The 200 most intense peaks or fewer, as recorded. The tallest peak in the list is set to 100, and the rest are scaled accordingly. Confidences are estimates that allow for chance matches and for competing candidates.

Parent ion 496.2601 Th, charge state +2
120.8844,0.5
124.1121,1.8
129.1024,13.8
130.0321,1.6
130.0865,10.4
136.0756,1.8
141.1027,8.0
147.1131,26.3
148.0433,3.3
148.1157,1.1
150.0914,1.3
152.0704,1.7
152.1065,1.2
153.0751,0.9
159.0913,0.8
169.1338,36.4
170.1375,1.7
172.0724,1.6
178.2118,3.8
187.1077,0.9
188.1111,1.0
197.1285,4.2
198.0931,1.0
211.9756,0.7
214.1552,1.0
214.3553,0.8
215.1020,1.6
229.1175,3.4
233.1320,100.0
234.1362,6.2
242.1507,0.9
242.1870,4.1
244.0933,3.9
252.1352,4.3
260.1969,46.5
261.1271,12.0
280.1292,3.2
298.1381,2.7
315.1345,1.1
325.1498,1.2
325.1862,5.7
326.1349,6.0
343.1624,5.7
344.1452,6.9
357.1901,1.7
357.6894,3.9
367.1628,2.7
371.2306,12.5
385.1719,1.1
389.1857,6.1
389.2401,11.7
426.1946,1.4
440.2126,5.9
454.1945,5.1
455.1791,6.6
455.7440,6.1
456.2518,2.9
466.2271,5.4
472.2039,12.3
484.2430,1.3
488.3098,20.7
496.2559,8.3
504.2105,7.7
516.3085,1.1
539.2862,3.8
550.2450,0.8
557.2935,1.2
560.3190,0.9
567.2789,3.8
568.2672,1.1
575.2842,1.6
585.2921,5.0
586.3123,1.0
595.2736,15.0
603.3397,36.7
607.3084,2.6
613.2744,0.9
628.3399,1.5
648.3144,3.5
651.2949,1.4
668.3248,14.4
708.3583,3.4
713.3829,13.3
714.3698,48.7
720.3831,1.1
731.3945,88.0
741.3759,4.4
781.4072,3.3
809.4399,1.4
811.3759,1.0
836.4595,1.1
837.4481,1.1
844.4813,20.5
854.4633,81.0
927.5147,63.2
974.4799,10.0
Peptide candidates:
- M[Oxidation]IQDVELK | 99%
Modifications: oxidation on M1
Chemical formula: C42H74N10O15S
Share of listed intensity explained: 63%
Bond coverage: 7 of 7
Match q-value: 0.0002
Protein: glutamate synthase (NADH) (LOC113502498, A0A7E5WIC2)
Residues: 417-424
Residues whose order the peaks leave open: none
Peaks accounted for: y1-H2O (129.1024); y1-NH3 (130.0865); y1 (147.1131); y1 isotope (148.1157); internal-DV-CO (187.1077); b2-CH4SO (197.1285); internal-IQ-CO (214.1552); internal-DV (215.1020); internal-VE (229.1175); a2 (233.1320); a2 isotope (234.1362); internal-IQ (242.1507); y2-H2O (242.1870); internal-QD (244.0933); y2 (260.1969); b2 (261.1271); b3-CH4SO (325.1862); internal-DVE-H2O (326.1349); internal-QDV (343.1624); internal-DVE (344.1452); y6-NH3 2+ (357.6894); y3-H2O (371.2306); b3 (389.1857); y3 (389.2401); b4-CH4SO (440.2126); internal-QDVE (472.2039); y4 (488.3098); b4 (504.2105); b5-CH4SO (539.2862); y5-NH3 (586.3123); y5 (603.3397); b6-CH4SO (668.3248); y6-H2O (713.3829); y6-NH3 (714.3698); y6 (731.3945); b7-CH4SO (781.4072); y7 (844.4813)

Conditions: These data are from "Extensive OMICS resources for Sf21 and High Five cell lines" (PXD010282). Organisms in this study: Spodoptera frugiperda and Trichoplusia ni. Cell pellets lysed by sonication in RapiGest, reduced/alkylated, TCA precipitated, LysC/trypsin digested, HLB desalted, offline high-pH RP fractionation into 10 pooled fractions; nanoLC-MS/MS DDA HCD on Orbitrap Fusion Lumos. The sample: strain: High Five; material: cells; extract: tryptic peptides, high pH reversed-phase prefractionated; method: MaxQuant Andromeda peak list, HCD FTMS. Proteolysis was carried out with trypsin. These are deconvoluted peaks, so an ion of higher charge, the precursor included, can appear at its 1+ m/z.